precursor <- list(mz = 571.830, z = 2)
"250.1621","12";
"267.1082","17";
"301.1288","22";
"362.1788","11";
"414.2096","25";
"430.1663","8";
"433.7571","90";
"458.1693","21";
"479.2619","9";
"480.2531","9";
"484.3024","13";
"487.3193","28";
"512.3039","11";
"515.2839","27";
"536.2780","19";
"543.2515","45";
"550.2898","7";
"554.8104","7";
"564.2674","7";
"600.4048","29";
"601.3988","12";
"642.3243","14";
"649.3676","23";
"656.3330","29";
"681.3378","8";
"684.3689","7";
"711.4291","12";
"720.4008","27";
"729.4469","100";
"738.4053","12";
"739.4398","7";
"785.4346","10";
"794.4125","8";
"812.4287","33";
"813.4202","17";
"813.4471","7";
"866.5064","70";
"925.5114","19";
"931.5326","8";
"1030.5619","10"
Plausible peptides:
1) LYHELVGLAK [99%]
Mods: none
Monoisotopic mass: 1141.6495 Da
Bond coverage: 7 of 9
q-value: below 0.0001
Source protein: Rho GTPase-activating protein 45 (ARHGAP45, Q92619)
Species: Homo sapiens
Order not fixed by the main ion series: V6-G7, A9-K10
Identified fragments:
487.3193	y5
600.4048	y6
729.4469	y7
866.5064	y8
433.7571	y8(2+)
515.2839	y9(2+)
414.2096	b3
543.2515	b4
656.3330	b5
812.4287	b7
925.5114	b8
711.4291	y7-H2O
794.4125	b7-H2O
267.1082	int HE
301.1288	int YH
430.1663	int YHE
479.2619	int HELV

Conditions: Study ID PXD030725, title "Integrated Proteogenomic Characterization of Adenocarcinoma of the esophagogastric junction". The sample under study is from Homo sapiens. Sample details: material: esophagogastric junction tissue. Cleavage enzyme: trypsin. Tandem mass spectra were obtained on autoflex.